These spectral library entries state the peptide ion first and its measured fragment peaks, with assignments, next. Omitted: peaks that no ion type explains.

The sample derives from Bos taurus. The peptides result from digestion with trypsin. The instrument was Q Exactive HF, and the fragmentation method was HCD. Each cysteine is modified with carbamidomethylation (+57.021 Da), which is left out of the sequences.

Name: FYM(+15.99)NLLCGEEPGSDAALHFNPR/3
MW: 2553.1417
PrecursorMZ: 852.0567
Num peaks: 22
120.081 22 imm F
136.076 20 imm Y
175.119 25 y1
262.086 20 M(+15.99)N internal
272.172 16 y2
283.144 30 a2
347.099 20 CGE internal
375.169 18 M(+15.99)NL internal
458.174 13 b3
533.281 24 y4
641.318 65 y12++
670.342 52 y5
685.301 21 b5
696.836 16 y13-H2O++
783.421 22 y6
854.468 15 y7
878.882 21 y16++
925.497 24 y8
935.434 14 y17++
1040.535 16 y9
1184.587 17 y11
1281.633 100 y12
Match probability: 0.99